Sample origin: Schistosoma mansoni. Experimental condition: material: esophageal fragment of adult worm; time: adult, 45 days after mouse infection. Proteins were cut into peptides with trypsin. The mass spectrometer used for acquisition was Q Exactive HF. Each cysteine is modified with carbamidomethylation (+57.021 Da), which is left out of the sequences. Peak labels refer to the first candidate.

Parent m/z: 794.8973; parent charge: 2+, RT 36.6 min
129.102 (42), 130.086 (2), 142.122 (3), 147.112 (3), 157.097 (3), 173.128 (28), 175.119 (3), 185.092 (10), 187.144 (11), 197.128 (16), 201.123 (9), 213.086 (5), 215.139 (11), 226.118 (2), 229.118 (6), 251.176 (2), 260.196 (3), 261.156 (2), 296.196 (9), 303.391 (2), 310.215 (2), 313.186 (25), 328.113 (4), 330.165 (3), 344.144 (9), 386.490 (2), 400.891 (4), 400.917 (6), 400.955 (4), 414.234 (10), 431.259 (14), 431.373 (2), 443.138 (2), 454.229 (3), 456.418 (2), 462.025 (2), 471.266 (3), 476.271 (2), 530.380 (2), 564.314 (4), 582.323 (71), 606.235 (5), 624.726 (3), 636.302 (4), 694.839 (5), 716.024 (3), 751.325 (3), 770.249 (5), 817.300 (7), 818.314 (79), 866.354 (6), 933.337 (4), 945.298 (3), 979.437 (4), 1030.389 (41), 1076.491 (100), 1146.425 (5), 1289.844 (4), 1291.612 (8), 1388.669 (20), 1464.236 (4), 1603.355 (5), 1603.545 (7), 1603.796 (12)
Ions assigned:
mz,ion
147.112,y1 +K
260.196,y2 +L
476.271,y4 +SE
636.302,y5 +C
751.325,y6 +D
866.354,y7 +D
979.437,y8 +L
1076.491,y9 +P
1291.612,y11 +SK
1388.669,y12 +P
694.839,y12++
201.123,b2 +SL
129.102,y1-H2O
130.086,y1-NH3
173.128,a2
313.186,int(PSK)
330.165,int(SEL)
344.144,int(LDD)
Proposed sequence: SLPSKPLDDCSELK
How sure: 99%
Modifications: only the fixed ones
Elemental formula: C67H113N17O25S
Monoisotopic mass: 1587.7814 Da
Precursor mass error: -0.9 ppm
Bonds covered: 10 of 13
Peptide ends: one end was not made by the enzyme
Order not shown by the fragments: S1-L2, S4-K5, S11-E12